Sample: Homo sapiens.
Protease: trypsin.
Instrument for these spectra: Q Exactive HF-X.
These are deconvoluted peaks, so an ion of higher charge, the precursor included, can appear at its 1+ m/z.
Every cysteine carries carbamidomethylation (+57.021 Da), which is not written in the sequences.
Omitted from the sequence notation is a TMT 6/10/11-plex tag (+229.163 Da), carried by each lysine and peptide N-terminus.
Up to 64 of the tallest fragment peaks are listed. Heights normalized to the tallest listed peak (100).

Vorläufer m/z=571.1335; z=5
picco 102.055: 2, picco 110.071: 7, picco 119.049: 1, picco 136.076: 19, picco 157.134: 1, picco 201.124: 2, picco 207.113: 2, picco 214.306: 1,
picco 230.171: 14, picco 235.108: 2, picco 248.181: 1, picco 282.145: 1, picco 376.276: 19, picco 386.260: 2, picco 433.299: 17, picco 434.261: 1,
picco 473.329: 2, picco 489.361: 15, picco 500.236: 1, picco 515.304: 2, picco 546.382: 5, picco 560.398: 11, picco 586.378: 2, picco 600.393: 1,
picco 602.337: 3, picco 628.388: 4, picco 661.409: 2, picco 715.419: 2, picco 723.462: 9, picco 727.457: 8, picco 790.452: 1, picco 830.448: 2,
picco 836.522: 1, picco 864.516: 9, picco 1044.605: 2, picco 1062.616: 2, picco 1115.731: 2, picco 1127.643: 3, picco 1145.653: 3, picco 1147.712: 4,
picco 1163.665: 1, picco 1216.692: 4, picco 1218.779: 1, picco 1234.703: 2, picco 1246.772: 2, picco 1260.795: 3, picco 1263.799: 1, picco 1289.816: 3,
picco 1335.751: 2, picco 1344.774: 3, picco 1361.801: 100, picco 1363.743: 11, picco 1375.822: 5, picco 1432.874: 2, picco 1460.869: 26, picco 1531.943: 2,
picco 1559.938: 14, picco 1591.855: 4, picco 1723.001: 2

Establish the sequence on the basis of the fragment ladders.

With m/z 571.1335 and charge 5+, the precursor has a neutral mass of 2850.631 Da.

y ions, from the C-terminus, starting at water plus a proton (19.018):
y1 376.276: +357.258 = K(+229.16)
y2 433.299: +57.023 = G
y3 546.382: +113.083 = L/I
y4 661.409: +115.027 = D
y5 790.452: +129.043 = E
y6 1147.712: +357.260 = K(+229.16)
y7 1260.795: +113.083 = L/I
y8 1375.822: +115.027 = D
Remaining mass between the last y ion and MH+: 1475.82 = a gap, not read here

From a start of one proton (1.007), the b ions read from the N-terminal end:
b(n) 515.304: +514.297 = a mass that would fit E + R, or V + W, after taking off the terminal +229.16
b(n) 628.388: +113.084 = L/I
b(n) 727.457: +99.069 = V
b(n) 864.516: +137.059 = H
b(n) 1062.616: +198.100 = a mass that would fit P + T
b(n) 1163.665: +101.049 = T
b(n) 1234.703: +71.038 = A
b(n) 1363.743: +129.040 = E
b(n) 1591.855: +228.112 = a mass that would fit D + L/I, or E + V, or M + P

From b 1363.743, y 1375.822 and the neutral mass: 113.08 = L/I

What the steps support is <gap 514.297>LVH<gap 198.100>TAELDLKEDLGK; they leave the rest open. I and L are not distinguished.

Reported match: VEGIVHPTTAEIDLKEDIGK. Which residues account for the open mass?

514.297: [+229.1629]-VEG, 514.295 by calculation
198.100: PT, 198.100 by calculation
The peptide's calculated mass is 2850.631 Da.

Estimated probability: 0.99
Peak assignments: y1 376.276; y2 433.299; y3 546.382; y4 661.409; y5 790.452; y6 1147.712; y7 1260.795; y8 1375.822; b3 515.304; b4 628.388; b5 727.457; b6 864.516; b8 1062.616; b9 1163.665; b10 1234.703; b11 1363.743; b13 1591.855; b8-H2O 1044.605; b9-H2O 1145.653; b10-H2O 1216.692; a4 600.393; a6 836.522; a11 1335.751; internal PTTAE 500.236; internal DLK 586.378; internal KED 602.337; internal DLKE 715.419; imm. E 102.055; imm. H 110.071; whole tag 230.171